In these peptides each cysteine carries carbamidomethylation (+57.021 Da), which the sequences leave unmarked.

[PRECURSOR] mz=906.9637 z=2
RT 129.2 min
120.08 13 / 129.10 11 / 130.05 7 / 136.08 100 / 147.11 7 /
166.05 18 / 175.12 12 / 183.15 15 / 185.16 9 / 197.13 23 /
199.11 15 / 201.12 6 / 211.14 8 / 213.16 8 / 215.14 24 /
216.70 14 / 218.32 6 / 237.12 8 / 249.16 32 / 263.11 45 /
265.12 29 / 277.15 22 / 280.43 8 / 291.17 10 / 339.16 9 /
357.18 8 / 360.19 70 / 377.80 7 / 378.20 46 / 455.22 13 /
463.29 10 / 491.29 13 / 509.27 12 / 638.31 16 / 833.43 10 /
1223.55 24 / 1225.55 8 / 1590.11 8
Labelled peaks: 120.08 = F immonium; 129.10 = y1-H2O; 136.08 = Y immonium; 147.11 = y1; 185.16 = internal LV-CO; 197.13 = b2-H2O; 199.11 = internal PT; 213.16 = internal LV; 215.14 = b2; 237.12 = internal TY-CO; 249.16 = internal YL-CO; 265.12 = internal TY; 277.15 = internal YL; 291.17 = y3; 360.19 = b3-H2O; 378.20 = b3; 455.22 = internal PTQQ; 463.29 = a4; 491.29 = b4; 509.27 = y5; 638.31 = y6; 1223.55 = y11
Proposed sequence: ITYLVPTQQMEAFSGK
Confidence: 99%
Lower-ranked matches: nothing close
Error: +0.0 ppm
Explained intensity: 73%
Bond coverage: 8 of 15
Protein: Lipopolysaccharide export system protein LptA (lptA, B4EXK0)
Residues: 137-152
Taxon: Proteus mirabilis
Stretches of unproven order: I1-T2, P6-M10, A12-F13, S14-G15

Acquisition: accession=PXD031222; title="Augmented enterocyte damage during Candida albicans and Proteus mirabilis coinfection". Species listed for the study: Candida albicans and Proteus mirabilis HI4320. Sample details: strain: HI4320; medium: KBM cell culture medium; treatment: none (unconditioned medium); time: 5 h. Peptides were produced with trypsin as the protease. The data come from Q Exactive HF.